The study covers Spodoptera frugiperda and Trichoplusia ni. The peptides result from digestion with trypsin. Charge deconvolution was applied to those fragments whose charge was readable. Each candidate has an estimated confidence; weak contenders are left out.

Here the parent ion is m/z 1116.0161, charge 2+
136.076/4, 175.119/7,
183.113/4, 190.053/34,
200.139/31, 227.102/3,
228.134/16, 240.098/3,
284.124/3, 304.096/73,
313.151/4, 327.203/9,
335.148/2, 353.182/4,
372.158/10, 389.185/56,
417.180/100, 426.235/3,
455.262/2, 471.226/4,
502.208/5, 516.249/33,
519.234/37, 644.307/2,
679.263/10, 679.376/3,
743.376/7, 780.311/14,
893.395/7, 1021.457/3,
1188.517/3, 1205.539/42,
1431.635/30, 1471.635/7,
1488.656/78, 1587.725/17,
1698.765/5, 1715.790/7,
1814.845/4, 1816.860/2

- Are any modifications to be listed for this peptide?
  Yes, the peptide carries acetylation on the N-terminus, oxidation on M1, carbamidomethylation on C15 and carbamidomethylation on C18.

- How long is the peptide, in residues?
  Length: 19 residues.

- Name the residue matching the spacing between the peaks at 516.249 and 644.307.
  Gap: 128.058 | Match: glutamine (Q) | Residue mass: 128.059

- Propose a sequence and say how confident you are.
  [Acetyl]-M[Oxidation]NIVQVGPEPSQITC[Carbamidomethyl]PSC[Carbamidomethyl]R
Est. probability: 99%
Other possibilities: none close

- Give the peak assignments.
  b3 at 417.180 | y13 at 1488.656 | b2 at 304.096 | a3 at 389.185 | y10 at 1205.539 | y4 at 519.234 | b1 at 190.053 | b4 at 516.249 | internal NI-CO at 200.139 | y12 at 1431.635 | y14 at 1587.725 | internal NI at 228.134 | y6 at 780.311 | y5 at 679.263 | internal NIV at 327.203 | y13-NH3 at 1471.635 | y7 at 893.395 | b6 at 743.376 | y15 at 1715.790 | y1 at 175.119 | y15-NH3 at 1698.765 | y4-NH3 at 502.208 | internal PSQ at 313.151 | b3-CH4SO at 353.182 | y16 at 1814.845 | y8 at 1021.457 | internal PSQI at 426.235 | internal GPE at 284.124 | internal PE at 227.102 | b2-CH4SO at 240.098 | b6-CH4SO at 679.376 | y10-NH3 at 1188.517 | y2 at 335.148 | internal NIVQ at 455.262 | b5 at 644.307

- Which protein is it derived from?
  Lipopolysaccharide-induced tumor necrosis factor-alpha factor homolog (LOC118263909, A0A2H1WAD5, Spodoptera frugiperda), residues 1 to 19.

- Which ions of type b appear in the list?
  b1, b2, b3, b4, b5 and b6.

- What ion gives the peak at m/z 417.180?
  m/z 417.180: b3, the first 3 residues (MNI), charge 1+.